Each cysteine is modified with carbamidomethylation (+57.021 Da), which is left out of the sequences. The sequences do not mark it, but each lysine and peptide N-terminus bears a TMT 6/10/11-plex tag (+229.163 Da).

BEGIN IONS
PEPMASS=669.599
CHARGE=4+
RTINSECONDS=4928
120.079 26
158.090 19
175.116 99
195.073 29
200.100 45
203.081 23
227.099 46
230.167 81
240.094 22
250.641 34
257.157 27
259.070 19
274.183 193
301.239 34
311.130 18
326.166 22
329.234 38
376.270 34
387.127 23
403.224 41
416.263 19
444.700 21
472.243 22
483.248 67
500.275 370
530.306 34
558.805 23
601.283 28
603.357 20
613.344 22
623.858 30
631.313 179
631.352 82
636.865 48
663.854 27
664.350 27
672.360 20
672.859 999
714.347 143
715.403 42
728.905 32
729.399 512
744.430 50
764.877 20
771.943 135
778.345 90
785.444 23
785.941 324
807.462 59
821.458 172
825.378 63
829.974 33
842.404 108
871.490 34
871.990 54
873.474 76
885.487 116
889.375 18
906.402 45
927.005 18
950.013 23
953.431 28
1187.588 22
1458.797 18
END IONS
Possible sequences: {"VSNTLESRLDLIAQQM[Oxidation]MPEVR": "95%"}
Mods: oxidation on M16; Theoretical neutral mass: 2674.3985 Da; Cleavages seen: 18 of 20; Protein's organism: Mus musculus; Observed mass: 2674.367 Da
Fragment matches: 175.116 y1+; 274.183 y2+; 403.224 y3+; 500.275 y4+; 250.641 y4++; 631.313 y5+; 778.345 y6+; 906.402 y7+; 329.234 b1+; 416.263 b2+; 530.306 b3+; 631.352 b4+; 744.430 b5+; 873.474 b6+; 558.805 b8++; 672.859 b10++; 729.399 b11++; 785.941 b12++; 821.458 b13++; 885.487 b14++; 158.090 y1-NH3+; 257.157 y2-NH3+; 483.248 y4-NH3+; 714.347 y6-CH4SO+; 842.404 y7-CH4SO+; 889.375 y7-NH3+; 444.700 y7-H2O++; 601.283 y10-NH3++; 613.344 b4-H2O+; 663.854 b10-H2O++; 664.350 b10-NH3++; 301.239 a1+; 603.357 a4+; 200.100 int(AQ); 227.099 int(PE); 326.166 int(PEV); 472.243 int(SRLD); 230.167 intact tag

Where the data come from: The sample comes from Mus musculus. Sample details: run type: fraction series; material: striatum; mixed conditions: vehicle + L-dopa and sitagliptin + L-dopa; fraction: fraction 01. Digest: trypsin. Spectra from Orbitrap Exploris 240, fragmentation method HCD.